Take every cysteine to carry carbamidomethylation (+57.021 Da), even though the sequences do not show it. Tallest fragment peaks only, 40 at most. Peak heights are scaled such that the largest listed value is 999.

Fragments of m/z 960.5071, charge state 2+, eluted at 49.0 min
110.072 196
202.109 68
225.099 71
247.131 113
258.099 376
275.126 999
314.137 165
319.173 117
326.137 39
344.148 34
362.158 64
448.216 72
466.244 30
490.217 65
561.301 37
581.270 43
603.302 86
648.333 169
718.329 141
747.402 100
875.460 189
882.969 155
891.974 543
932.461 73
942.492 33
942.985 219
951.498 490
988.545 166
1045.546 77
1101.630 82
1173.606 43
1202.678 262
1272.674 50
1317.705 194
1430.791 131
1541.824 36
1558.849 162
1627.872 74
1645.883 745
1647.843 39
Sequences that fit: {"HHSQLDTLIQVSIESGR": "high"}
Mods: none | Monoisotopic mass: 1918.9861 Da | Protein match: ADP-ribosylhydrolase ARH1 (ADPRH, P54922) | Residues: 144-160 | Species: Homo sapiens | Precursor neutral mass: 1919.000 Da
Peak annotations: {"110.072": "Imm-H", "225.099": "internal HS", "247.131": "a2", "275.126": "b2", "319.173": "y3", "344.148": "b3-18", "362.158": "b3", "448.216": "y4", "466.244": "internal HSQL", "490.217": "b4", "561.301": "y5", "603.302": "b5", "648.333": "y6", "718.329": "b6", "747.402": "y7", "875.460": "y8", "882.969": "y16-18^2", "891.974": "y16^2", "932.461": "b8", "951.498": "precursor-18^2", "988.545": "y9", "1045.546": "b9", "1101.630": "y10", "1173.606": "b10", "1202.678": "y11", "1272.674": "b11", "1317.705": "y12", "1430.791": "y13", "1541.824": "y14-17", "1558.849": "y14", "1627.872": "y15-18", "1645.883": "y15"}

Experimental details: Taxon: Homo sapiens. The fragments were produced by HCD.